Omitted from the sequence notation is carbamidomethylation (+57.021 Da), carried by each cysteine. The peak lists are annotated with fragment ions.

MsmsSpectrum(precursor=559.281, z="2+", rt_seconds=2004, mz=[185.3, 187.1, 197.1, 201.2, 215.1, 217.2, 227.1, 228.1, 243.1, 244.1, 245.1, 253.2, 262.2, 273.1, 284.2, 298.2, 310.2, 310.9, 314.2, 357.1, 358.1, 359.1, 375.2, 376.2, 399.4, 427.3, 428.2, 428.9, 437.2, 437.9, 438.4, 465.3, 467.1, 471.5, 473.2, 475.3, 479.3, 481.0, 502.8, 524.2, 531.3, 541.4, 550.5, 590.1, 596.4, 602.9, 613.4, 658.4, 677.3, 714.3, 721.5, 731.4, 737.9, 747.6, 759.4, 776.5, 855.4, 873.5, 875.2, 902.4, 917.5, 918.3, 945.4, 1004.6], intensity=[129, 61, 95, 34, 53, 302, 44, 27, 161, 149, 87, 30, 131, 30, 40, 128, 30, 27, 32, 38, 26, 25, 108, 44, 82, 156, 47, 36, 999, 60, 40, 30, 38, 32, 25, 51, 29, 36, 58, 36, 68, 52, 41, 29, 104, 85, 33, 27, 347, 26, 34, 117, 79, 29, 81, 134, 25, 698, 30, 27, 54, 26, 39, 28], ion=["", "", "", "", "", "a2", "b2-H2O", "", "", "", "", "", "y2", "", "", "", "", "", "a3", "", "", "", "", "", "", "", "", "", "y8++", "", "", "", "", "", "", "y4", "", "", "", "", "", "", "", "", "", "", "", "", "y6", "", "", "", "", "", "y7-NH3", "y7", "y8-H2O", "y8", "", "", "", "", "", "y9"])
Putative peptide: LMPVSDVNDK
ID confidence: 99%
Chemical formula: C47H80N12O17S
Monoisotopic mass: 1116.5485 Da
Cleavages seen: 6 of 9
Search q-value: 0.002
Measured neutral mass: 1116.547 Da

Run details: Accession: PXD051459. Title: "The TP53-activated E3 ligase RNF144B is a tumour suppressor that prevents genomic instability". Origin (species): Mus musculus. Recorded for this sample: material: oncogene-expressing (E1A, HRas G12V) mouse embryonic fibroblasts; genotype: Rnf144b knockdown (shRNA); medium: DMEM with 10% FBS. The digest was prepared with trypsin. MS instrument: Orbitrap Eclipse | fragmentation: HCD. Fragment m/z values are accurate only to about 0.5.